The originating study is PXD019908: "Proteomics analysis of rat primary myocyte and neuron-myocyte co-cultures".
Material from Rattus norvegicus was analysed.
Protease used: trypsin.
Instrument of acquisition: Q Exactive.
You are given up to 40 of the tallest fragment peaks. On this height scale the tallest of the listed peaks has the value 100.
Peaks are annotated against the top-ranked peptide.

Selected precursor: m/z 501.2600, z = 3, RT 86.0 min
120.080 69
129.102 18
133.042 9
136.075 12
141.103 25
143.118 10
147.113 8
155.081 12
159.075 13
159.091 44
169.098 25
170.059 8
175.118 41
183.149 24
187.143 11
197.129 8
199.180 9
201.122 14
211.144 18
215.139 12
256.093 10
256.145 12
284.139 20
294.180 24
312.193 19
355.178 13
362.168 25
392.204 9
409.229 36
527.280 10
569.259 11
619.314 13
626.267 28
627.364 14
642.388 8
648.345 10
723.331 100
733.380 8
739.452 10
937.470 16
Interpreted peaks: 175.118 (y1); 409.229 (y3); 569.259 (y4); 723.331 (y6); 362.168 (y6++); 937.470 (y8); 169.098 (b2); 355.178 (b3); 392.204 (y3-NH3); 648.345 (b6-H2O); 141.103 (a2); 155.081 (int. PG); 183.149 (int. PL-CO); 187.143 (int. LT-CO); 197.129 (int. LT-H2O); 211.144 (int. PL); 215.139 (int. LT); 256.145 (int. PW-CO); 284.139 (int. PW); 294.180 (int. PLT-H2O); 312.193 (int. PLT); 133.042 (C(cam) immonium); 159.091 (W immonium)
Possible peptides: {"APWPLTLPGC(cam)PHR": "near certain, 99%"}
PTMs: carbamidomethylation on C10
Elemental formula: C69H104N20O16S
Monoisotopic mass: 1500.7660 Da
Precursor mass error: -5.2 ppm
Protein: Lysosomal acid phosphatase (Acp2, P20611)
Protein positions: 336-348
Taxon: Rattus norvegicus
Measured neutral mass: 1500.758 Da